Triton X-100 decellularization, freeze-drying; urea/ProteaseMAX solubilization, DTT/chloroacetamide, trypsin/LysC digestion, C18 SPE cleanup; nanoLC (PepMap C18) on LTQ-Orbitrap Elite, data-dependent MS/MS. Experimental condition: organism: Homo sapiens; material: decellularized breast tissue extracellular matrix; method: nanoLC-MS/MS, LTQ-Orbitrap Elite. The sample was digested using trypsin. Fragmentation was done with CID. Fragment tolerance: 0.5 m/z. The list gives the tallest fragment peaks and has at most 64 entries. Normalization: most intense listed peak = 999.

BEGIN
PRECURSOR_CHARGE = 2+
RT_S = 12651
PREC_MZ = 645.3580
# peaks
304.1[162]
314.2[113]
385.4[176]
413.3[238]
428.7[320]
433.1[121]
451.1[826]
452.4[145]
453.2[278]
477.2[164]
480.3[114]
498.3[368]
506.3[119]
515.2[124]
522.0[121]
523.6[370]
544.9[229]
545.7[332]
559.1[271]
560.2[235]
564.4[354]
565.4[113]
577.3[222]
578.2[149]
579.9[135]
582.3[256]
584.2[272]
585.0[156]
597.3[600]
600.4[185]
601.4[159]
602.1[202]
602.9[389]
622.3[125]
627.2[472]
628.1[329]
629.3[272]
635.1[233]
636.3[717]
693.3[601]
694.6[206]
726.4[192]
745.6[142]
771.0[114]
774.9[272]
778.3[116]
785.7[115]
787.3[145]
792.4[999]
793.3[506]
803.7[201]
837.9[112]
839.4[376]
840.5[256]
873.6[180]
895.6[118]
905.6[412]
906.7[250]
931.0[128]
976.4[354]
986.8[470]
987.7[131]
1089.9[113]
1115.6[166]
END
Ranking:
  AELALVELFER | confident
PTMs: none; Chemical formula: C59H96N14O18; Theoretical neutral mass: 1288.7027 Da; Neutral mass: 1288.701 Da; Residues the ladder does not order: A1-E2
Identified fragments:
y2: 304.1
b3: 314.2
b4: 385.4
y3-H2O: 433.1
y3: 451.1
y7(2+): 453.2
b5-H2O: 480.3
b5: 498.3
y9(2+): 545.7
y4: 564.4
y4 isotope: 565.4
b6: 597.3
precursor-H2O(2+): 636.3
y5: 693.3
b7: 726.4
y6: 792.4
y6 isotope: 793.3
b8: 839.4
b8 isotope: 840.5
y7: 905.6
y7 isotope: 906.7
y8: 976.4
b10: 1115.6